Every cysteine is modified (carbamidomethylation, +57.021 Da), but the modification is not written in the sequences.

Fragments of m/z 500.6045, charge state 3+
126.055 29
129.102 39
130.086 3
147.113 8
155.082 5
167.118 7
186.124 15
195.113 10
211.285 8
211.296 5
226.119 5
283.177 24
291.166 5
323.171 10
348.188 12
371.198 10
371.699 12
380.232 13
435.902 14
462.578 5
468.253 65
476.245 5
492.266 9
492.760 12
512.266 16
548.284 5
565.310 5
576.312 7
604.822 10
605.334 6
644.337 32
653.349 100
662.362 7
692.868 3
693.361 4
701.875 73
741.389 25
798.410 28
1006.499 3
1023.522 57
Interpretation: PPPGKPQGPPAQGGSK
How sure: firm
Monoisotopic mass: 1498.7892 Da | Share of listed intensity explained: 89% | Protein match: Basic salivary proline-rich protein 1 (PRB1, P04280) | Position in protein: 316-331 | Precursor neutral mass: 1498.792 Da | Order not fixed by the main ion series: P6-Q7, P10-A11, G14-S15
Peak labels: y1-H2O 129.102, y1-NH3 130.086, y1 147.113, PG internal 155.082, a2 167.118, GK internal 186.124, b2 195.113, PQ internal 226.119, PGK internal 283.177, y3 291.166, GPPA internal 323.171, y4 348.188, y8^2 371.198, b8-NH3^2 371.699, PPGK internal 380.232, y14^3 435.902, y15^3 468.253, y5 476.245, y11^2 512.266, PQGPPA internal 548.284, PGKPQG internal 565.310, y12^2 576.312, y13^2 604.822, y7 644.337, y14^2 653.349, y15-H2O^2 692.868, y15-NH3^2 693.361, y15^2 701.875, y8 741.389, y9 798.410, y11-NH3 1006.499, y11 1023.522

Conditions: Sample species: Homo sapiens. The sample: material: stimulated saliva; extract: LysC and trypsin digest; method: nano-LC C18 reversed phase, Q Exactive HF, top12 DDA HCD. Fragmentation was done with HCD.